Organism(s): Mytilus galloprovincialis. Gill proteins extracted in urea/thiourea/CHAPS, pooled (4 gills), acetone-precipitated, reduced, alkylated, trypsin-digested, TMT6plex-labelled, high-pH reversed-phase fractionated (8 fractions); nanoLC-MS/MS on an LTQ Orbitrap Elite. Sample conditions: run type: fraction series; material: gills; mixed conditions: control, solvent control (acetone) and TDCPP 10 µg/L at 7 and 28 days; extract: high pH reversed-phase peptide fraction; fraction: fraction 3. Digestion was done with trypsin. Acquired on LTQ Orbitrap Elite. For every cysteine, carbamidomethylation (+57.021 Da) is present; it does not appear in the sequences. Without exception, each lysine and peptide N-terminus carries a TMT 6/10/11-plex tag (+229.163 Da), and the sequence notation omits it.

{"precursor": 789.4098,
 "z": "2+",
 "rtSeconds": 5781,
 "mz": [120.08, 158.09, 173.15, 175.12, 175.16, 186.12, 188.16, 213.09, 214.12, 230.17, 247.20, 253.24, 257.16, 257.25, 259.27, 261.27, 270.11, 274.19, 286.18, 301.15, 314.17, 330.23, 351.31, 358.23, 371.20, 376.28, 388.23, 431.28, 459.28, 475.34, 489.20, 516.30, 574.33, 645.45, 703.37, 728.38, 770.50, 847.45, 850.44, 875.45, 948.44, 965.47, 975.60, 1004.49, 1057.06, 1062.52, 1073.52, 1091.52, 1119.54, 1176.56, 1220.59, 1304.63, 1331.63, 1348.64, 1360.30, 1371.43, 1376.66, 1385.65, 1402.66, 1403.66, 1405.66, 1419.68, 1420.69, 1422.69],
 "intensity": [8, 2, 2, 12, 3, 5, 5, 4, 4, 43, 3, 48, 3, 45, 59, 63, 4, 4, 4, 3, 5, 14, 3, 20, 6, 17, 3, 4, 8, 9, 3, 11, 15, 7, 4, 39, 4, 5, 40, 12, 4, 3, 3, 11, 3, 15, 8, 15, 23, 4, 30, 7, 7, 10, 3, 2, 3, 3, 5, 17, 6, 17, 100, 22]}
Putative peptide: QTGPDFESVNVR [99%]
Chemical formula: C65[13C]4H109N18[15N]O23 | Mass error: +0.1 ppm | Bond coverage: 11 of 11 | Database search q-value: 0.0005 | Protein match: Uncharacterized protein (MGAL_10B036217, A0A8B6EYQ6)
Peak annotations:
y1	175.12
y2	274.19
y3	388.23
y5	574.33
y6	703.37
y7	850.44
y8	965.47
y9	1062.52
y10	1119.54
y11	1220.59
b1	358.23
b2	459.28
b3	516.30
b5	728.38
b6	875.45
b7	1004.49
b8	1091.52
b10	1304.63
y1-NH3	158.09
y2-NH3	257.16
y3-NH3	371.20
y8-NH3	948.44
b8-H2O	1073.52
a1	330.23
a2	431.28
a6	847.45
internal GPD	270.11
internal SVN	301.15
internal PDFE	489.20
F immonium	120.08
whole tag	230.17